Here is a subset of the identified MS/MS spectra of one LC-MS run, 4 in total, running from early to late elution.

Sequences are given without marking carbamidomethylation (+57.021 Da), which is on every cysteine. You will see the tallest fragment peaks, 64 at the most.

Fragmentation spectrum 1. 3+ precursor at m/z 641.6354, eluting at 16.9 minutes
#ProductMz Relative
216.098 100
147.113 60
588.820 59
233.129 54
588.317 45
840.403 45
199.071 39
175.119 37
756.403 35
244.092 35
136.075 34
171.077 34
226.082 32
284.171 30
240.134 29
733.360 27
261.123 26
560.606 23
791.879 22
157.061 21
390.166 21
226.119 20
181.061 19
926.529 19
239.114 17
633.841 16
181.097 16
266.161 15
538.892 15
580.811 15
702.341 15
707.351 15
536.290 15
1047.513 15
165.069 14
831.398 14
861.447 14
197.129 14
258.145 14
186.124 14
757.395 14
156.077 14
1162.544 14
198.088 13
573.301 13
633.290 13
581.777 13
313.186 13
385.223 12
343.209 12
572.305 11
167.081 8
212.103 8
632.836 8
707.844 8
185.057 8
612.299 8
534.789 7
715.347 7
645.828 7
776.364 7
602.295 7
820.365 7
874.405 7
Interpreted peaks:
ion	m/z
y(1)	147.113
y(2)	284.171
y(3)	385.223
y(6)	733.360
y(9)	1047.513
y(10)	1162.544
y(10)²⁺	581.777
y(11)²⁺	645.828
y(13)²⁺	791.879
y(14)²⁺	840.403
y(14)³⁺	560.606
b(2)	244.092
b(14)²⁺	820.365
y(2)-H2O	266.161
y(6)-H2O	715.347
y(14)-H2O²⁺	831.398
b(2)-H2O	226.082
a(2)	216.098
internal-EPY	390.166
internal-PYEKD	633.290
Imm-Y	136.075
Leading candidate: NEPYEKDGEKGQYTHK
P(correct): 99%
Monoisotopic mass: 1921.8806 Da
Precursor mass error: +1.9 ppm
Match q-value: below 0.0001

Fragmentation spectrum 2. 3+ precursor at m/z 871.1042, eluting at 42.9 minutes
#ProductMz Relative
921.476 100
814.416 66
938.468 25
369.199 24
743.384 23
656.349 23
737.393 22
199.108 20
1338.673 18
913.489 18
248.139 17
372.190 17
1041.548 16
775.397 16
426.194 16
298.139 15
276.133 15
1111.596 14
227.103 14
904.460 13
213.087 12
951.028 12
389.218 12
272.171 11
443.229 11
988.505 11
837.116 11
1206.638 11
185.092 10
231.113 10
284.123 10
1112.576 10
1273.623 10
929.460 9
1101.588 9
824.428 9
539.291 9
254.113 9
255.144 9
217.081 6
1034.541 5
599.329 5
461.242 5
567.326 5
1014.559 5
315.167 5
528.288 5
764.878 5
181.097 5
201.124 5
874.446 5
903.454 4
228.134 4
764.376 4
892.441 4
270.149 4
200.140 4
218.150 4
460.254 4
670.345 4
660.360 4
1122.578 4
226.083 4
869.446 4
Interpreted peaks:
ion	m/z
y(2)	272.171
y(6)	528.288
y(7)	599.329
y(8)	656.349
y(9)	743.384
y(9)²⁺	372.190
y(10)	814.416
y(11)	913.489
y(12)	1041.548
y(13)	1112.576
y(15)	1338.673
b(3)	315.167
b(13)	1273.623
y(2)-NH3	255.144
b(3)-NH3	298.139
b(4)-NH3²⁺	185.092
Leading candidate: GKEAEGSLTEASLPEAQVASGAGAGAPR
P(correct): 90%
Monoisotopic mass: 2610.2885 Da
Precursor mass error: +0.9 ppm
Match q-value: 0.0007
Protein match: EH domain-binding protein 1-like protein 1 (EHBP1L1, Q8N3D4)
Protein's organism: Homo sapiens

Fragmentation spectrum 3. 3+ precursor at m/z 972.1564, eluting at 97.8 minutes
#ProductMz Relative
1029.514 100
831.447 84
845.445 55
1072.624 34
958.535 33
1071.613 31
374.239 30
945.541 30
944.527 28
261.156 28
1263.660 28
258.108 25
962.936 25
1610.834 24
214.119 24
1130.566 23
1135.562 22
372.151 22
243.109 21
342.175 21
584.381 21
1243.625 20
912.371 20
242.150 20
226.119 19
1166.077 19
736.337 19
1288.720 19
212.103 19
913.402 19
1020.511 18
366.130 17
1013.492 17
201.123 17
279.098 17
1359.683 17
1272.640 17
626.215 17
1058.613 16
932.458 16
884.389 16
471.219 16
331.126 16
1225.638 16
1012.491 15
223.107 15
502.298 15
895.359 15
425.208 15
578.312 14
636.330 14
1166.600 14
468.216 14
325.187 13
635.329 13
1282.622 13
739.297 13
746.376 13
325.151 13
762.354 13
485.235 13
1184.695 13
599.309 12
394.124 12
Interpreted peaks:
ion	m/z
y(2)	261.156
y(3)	374.239
y(4)	502.298
y(9)	1135.562
y(10)	1263.660
y(13)	1610.834
y(18)²⁺	1020.511
y(20)²⁺	1130.566
y(21)²⁺	1166.077
b(2)	214.119
b(3)	342.175
b(4)	471.219
b(19)²⁺	1012.491
b(3)-NH3	325.151
internal-LAG	242.150
internal-TGGD	331.126
internal-NQE	372.151
internal-NQEL	485.235
Leading candidate: VNQELAGYTGGDVSFIKEDFELQLNK
P(correct): 99%
Monoisotopic mass: 2913.4396 Da
Precursor mass error: +2.7 ppm
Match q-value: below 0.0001
Protein match: Sorting and assembly machinery component 50 homolog (SAMM50, Q9Y512)
Protein's organism: Homo sapiens
Another precursor seems to contribute: SYDYDLIIIGGGSGGLAAAK [z=2] - b(3) 366.130, y(11) 845.445, y(12) 958.535, y(13) 1071.613, y(14) 1184.695

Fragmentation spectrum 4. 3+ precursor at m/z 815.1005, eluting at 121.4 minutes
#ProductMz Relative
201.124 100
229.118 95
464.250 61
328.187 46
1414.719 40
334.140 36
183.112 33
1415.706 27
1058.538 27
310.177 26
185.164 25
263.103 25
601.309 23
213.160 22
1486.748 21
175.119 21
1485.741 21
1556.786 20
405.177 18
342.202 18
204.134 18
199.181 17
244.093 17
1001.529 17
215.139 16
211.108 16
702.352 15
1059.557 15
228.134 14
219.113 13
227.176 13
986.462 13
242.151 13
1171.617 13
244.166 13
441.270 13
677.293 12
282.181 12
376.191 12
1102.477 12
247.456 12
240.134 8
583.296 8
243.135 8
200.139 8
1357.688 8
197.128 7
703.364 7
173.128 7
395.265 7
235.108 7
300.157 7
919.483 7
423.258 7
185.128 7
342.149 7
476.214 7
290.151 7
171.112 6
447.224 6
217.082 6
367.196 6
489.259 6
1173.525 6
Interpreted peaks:
ion	m/z
y(2)	204.134
y(3)	367.196
y(4)	464.250
y(5)	601.309
y(6)	702.352
y(8)	1001.529
y(9)	1058.538
y(10)	1171.617
y(12)	1357.688
y(13)	1414.719
y(14)	1485.741
y(15)	1556.786
b(2)	229.118
b(3)	328.187
b(4)	441.270
y(4)-NH3	447.224
b(2)-H2O	211.108
b(3)-H2O	310.177
b(4)-H2O	423.258
a(2)	201.124
internal-LG	171.112
internal-VL-CO	185.164
internal-LT-H2O	197.128
internal-LL-CO	199.181
internal-VL	213.160
internal-LT	215.139
internal-FA	219.113
internal-LL	227.176
internal-DF-CO	235.108
internal-EL	243.135
internal-GGE	244.093
internal-DF	263.103
internal-FAA	290.151
internal-GEL	300.157
internal-DFA	334.140
internal-LLD	342.202
internal-DFAA	405.177
y(14) 13C	1486.748
Leading candidate: EVVLLDFAAAGGELGWLTHPYGK
P(correct): 90%
Monoisotopic mass: 2442.2583 Da
Precursor mass error: +8.7 ppm
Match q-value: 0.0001
Protein match: Ephrin type-A receptor 2 (EPHA2, P29317)
Protein's organism: Homo sapiens

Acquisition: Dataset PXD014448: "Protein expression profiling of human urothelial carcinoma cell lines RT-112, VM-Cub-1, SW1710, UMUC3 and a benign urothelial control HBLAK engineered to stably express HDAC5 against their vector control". The sample derives from Homo sapiens. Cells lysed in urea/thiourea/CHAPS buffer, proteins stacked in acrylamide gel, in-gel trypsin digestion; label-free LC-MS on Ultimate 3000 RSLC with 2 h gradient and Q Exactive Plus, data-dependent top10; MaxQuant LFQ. Recorded for this sample: strain: UM-UC-3; material: cultured cells; genotype: empty vector control; health: urothelial carcinoma; medium: DMEM GlutaMAX with 10% fetal calf serum. Protein digestion was performed with trypsin. Tandem mass spectra were obtained by HCD.